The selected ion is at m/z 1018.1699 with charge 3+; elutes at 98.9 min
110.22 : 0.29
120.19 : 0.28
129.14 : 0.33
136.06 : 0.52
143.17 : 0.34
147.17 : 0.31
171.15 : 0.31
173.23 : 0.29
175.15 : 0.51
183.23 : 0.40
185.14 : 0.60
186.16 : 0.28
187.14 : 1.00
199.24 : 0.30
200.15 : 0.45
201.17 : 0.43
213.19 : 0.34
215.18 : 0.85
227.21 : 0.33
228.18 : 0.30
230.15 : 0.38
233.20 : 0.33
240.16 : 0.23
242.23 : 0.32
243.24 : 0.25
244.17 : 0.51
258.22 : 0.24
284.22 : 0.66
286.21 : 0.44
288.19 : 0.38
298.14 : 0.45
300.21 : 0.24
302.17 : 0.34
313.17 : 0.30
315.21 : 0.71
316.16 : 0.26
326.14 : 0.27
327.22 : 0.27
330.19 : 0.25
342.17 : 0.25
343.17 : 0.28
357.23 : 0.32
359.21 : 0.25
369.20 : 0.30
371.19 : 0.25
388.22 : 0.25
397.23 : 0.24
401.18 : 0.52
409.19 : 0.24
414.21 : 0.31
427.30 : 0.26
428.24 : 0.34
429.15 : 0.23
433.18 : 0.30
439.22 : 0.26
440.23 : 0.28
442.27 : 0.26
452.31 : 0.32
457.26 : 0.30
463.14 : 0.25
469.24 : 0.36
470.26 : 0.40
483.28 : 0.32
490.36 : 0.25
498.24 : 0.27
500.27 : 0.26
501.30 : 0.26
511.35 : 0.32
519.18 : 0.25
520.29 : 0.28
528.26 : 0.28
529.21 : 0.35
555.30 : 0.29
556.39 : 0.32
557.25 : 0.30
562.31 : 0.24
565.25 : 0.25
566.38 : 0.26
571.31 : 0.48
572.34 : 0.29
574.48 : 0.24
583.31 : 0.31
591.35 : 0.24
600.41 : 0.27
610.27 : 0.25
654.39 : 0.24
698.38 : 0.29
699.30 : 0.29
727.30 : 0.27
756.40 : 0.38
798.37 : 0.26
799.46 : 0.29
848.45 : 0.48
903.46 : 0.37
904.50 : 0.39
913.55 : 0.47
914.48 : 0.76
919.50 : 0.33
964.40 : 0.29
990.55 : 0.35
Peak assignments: 175.15 y1; 555.30 y5; 501.30 y10²⁺; 529.21 y15³⁺; 913.55 y18²⁺; 571.31 b6; 654.39 b7-H2O; 129.14 a2; 242.23 a3; 369.20 y3 or b4; 440.23 y4 or b5; 110.22 immonium H; 120.19 immonium F
ID: GVIVAMTLIEAEAAVHDM[+15.9949]LAGNAFGDAGHR
Estimated confidence: 0.40
Alternative assignments: AQTTAPSVYPLAPGC[+57.0215]GDTTSSTVTLGC[+57.0215]LVK (prob. 0.25); anything else (prob. 0.35)

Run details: The peptides result from digestion with trypsin. Tandem mass spectra were obtained on Orbitrap Fusion Lumos. Fragment m/z values are accurate only to about 0.5.